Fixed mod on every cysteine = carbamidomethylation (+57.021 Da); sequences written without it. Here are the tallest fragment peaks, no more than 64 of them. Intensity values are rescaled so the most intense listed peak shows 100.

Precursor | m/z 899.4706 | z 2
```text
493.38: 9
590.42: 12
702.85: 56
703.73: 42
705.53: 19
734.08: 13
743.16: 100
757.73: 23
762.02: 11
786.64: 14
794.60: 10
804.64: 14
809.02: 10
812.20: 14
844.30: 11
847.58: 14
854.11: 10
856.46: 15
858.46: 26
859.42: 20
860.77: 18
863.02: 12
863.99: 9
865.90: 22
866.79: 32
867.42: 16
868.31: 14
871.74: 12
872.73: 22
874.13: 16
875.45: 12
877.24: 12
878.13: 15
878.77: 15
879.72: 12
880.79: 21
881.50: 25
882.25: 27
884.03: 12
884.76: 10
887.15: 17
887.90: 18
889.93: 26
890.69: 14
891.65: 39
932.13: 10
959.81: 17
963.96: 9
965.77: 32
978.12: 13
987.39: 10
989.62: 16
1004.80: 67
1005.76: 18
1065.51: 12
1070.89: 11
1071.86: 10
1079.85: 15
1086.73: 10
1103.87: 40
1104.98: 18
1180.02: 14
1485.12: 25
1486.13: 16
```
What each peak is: 590.42: y5 | 705.53: y6 | 804.64: y7 | 891.65: y8 | 1004.80: y9 | 1103.87: y10 | 1485.12: y14 | 743.16: y14++ | 794.60: b8 | 786.64: y7-H2O | 1005.76: y9 isotope | 1104.98: y10 isotope | 1486.13: y14 isotope
Plausible peptides:
#1 SPEPGNLVLSVDNTLSR [very likely, 90%]
Modifications: none | Backbone bonds with an ion: 7 of 16 | Measured neutral mass: 1796.927 Da

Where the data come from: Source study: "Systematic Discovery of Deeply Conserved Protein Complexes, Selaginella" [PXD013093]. The biological material was derived from Selaginella moellendorffii. The sample: run type: fraction series; material: green tissue; extract: native protein extract, size exclusion chromatography; fraction: SEC fraction 30. Protease for the digest: trypsin. Spectra were acquired on Orbitrap Fusion Lumos. MS2 resolution: low (0.5 m/z tolerance).